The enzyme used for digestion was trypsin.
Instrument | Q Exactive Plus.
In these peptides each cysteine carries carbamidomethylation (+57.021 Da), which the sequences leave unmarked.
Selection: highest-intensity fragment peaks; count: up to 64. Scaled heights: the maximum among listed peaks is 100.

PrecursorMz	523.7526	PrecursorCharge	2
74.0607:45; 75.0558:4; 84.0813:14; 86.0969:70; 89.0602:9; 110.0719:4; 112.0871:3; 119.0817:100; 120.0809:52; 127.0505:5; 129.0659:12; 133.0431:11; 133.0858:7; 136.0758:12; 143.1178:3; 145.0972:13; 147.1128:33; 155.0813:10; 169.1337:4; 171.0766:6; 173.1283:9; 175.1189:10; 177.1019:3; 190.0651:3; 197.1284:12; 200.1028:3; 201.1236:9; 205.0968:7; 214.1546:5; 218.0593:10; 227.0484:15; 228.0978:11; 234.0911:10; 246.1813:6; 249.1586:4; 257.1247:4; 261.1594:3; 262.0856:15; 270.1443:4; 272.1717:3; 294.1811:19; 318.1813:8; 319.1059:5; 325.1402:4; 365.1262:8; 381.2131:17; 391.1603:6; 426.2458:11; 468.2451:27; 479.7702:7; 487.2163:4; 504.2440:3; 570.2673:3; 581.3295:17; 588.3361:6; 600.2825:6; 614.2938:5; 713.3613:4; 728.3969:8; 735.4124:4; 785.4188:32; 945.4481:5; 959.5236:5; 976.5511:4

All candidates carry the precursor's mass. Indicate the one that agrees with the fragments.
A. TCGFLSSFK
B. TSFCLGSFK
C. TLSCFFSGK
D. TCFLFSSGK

Answer: A (TCGFLSSFK). b and y ions matched in the spectrum: 10 for A, 4 for B, 2 for C and 4 for D.

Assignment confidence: 99%
Identified fragments: 147.1128 (y(1)), 294.1811 (y(2)), 381.2131 (y(3)), 468.2451 (y(4)), 581.3295 (y(5)), 728.3969 (y(6)), 785.4188 (y(7)), 945.4481 (y(8)), 262.0856 (b(2)), 319.1059 (b(3)), 74.0607 (a(1)), 234.0911 (a(2)), 173.1283 (int LS-CO), 177.1019 (int GF-CO), 190.0651 (int CG-CO), 201.1236 (int LS), 205.0968 (int GF), 218.0593 (int CG), 261.1594 (int FL), 318.1813 (int GFL), 365.1262 (int CGF), 84.0813 (K-NH3 immonium), 86.0969 (L/I immonium), 120.0809 (F immonium), 133.0431 (C(cam) immonium)